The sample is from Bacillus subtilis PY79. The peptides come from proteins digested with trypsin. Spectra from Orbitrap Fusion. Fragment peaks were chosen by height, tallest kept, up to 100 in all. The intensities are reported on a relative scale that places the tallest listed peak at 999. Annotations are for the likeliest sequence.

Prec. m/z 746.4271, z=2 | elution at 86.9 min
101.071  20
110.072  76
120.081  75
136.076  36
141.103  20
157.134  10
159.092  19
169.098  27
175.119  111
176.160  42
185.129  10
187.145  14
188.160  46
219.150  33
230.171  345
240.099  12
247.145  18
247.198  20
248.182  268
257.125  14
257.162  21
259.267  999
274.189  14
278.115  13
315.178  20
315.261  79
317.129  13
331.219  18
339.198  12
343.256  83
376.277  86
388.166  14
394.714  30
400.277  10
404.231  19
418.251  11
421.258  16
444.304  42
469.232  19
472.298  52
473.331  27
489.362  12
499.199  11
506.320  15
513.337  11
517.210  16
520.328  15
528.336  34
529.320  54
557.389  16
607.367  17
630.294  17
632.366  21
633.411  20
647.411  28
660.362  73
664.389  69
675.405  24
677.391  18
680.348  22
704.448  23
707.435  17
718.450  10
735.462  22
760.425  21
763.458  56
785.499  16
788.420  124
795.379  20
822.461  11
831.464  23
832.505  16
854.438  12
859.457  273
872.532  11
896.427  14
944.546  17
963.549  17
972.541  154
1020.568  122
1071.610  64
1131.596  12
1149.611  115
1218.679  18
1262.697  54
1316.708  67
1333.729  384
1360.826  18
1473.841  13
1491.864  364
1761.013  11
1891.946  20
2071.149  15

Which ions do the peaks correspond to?
mz,ion
1491.864,prec+
230.171,cleaved tag
859.457,b6+
972.541,b7+
788.420,b5+
1020.568,y9+
1149.611,y10+
175.119,y1+
343.256,b1+
315.261,a1+
120.081,immonium F
660.362,b4+
1071.610,b8+
529.320,b3+
472.298,b2+
444.304,a2+
704.448,y6+
831.464,a6+
760.425,a5+
257.162,y2-NH3+
632.366,a4+
101.071,immonium Q
633.411,y5+
404.231,y3-NH3+
1218.679,b9+
944.546,a7+
963.549,y8+
421.258,y3+
832.505,y7+
520.328,y4+
388.166,internal GMQA
274.189,y2+
317.129,internal GMQ
1131.596,y10-H2O+

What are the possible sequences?
(tmt)-LEGMQALVFVR (very likely)

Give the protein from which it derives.
Probable ATP-dependent RNA helicase YfmL (yfmL, O34750), residues 239 to 249.

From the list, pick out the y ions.
y1, y2, y3, y4, y5, y6, y7, y8, y9 and y10.